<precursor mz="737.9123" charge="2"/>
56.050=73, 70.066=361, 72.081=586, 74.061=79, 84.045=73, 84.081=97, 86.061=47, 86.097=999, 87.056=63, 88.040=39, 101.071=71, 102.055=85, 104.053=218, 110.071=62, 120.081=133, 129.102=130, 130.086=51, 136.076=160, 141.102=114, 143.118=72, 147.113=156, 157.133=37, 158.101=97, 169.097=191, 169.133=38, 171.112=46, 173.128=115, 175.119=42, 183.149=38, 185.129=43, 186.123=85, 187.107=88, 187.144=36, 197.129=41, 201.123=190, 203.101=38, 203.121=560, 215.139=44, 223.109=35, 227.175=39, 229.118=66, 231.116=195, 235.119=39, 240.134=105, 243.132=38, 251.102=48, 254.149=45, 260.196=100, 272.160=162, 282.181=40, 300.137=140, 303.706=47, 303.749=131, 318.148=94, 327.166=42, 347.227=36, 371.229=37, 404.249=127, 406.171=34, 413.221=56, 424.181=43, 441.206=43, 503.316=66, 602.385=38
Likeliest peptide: MVSLALEEVVGSLK (prob. 99%)
PTMs: none
Monoisotopic mass: 1473.8113 Da
Error: -0.8 ppm
Peptide ends: one end was not made by the enzyme
Peak identities: 72.081 imm(V), 84.045 imm(E-H2O), 84.081 imm(K-NH3), 86.097 imm(L/I), 102.055 imm(E), 104.053 imm(M), 129.102 y1-H2O+, 130.086 y1-NH3+, 147.113 y1+, 157.133 int(LA-CO), 169.097 int(VS-H2O), 173.128 int(SL-CO), 185.129 int(LA), 187.107 int(VS), 201.123 int(SL), 203.121 a2+, 215.139 int(LE-CO), 229.118 int(EV), 231.116 b2+, 243.132 int(LE), 254.149 int(SLA-H2O), 260.196 y2+, 272.160 int(SLA), 300.137 b3-H2O+, 318.148 b3+, 347.227 y3+, 371.229 int(VSLA), 404.249 y4+, 413.221 b4-H2O+, 503.316 y5+, 602.385 y6+

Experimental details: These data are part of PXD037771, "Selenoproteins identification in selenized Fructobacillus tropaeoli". Species: Fructobacillus tropaeoli. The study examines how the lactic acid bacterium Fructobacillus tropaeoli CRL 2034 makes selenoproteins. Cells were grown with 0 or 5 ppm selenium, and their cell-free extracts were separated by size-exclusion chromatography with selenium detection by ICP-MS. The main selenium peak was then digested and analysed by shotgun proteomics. The sample: strain: CRL 2034; material: cell-free extract; medium: MRSf; time: 24 h growth; extract: size-exclusion chromatography selenium peak fraction, trypsin digest. The digest was prepared with trypsin. Measured on Q Exactive HF (HCD).